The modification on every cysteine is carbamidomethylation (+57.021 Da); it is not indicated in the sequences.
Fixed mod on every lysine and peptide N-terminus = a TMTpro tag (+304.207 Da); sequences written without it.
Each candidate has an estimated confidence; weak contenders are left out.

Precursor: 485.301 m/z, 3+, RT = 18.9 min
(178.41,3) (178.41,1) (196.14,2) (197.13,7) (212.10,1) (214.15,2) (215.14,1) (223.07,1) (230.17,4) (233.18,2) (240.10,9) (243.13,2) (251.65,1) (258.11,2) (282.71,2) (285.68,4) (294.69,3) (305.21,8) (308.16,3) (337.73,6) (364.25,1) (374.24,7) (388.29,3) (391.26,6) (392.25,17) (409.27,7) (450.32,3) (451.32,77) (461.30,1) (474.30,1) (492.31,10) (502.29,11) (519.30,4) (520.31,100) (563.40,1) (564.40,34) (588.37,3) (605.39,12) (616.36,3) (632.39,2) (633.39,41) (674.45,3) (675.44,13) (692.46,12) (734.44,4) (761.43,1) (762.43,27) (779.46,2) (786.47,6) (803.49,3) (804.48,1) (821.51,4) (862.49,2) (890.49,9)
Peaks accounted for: {"215.14": "int. IE-CO", "240.10": "int. EQ-H2O", "243.13": "int. IE", "258.11": "int. EQ", "282.71": "y(2)++", "305.21": "tag ion", "364.25": "a(1)+", "392.25": "b(1)+", "451.32": "y(1)+", "492.31": "a(2)+", "502.29": "b(2)-H2O+", "520.31": "b(2)+", "564.40": "y(2)+", "605.39": "a(3)+", "616.36": "b(3)-NH3+", "633.39": "b(3)+", "674.45": "y(3)-H2O+", "675.44": "y(3)-NH3+", "692.46": "y(3)+", "734.44": "a(4)+", "762.43": "b(4)+", "803.49": "y(4)-H2O+", "804.48": "y(4)-NH3+", "821.51": "y(4)+", "862.49": "a(5)+", "890.49": "b(5)+"}
Likeliest peptide: SQIEQLK
Est. probability: 99%
Runners-up: n/a
Modifications: only the fixed ones | Elemental formula: C52[13C]14H114N12[15N]4O19 | Theoretical neutral mass: 1452.8797 Da | Intensity explained: 82% | Bond coverage: 6 of 6 | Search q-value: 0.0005 | Organism: Homo sapiens

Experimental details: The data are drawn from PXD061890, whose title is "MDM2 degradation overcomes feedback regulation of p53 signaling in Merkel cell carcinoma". Species sampled: Homo sapiens. Digestion of the proteins employed trypsin. Data were collected with HCD fragmentation on Orbitrap Fusion Lumos.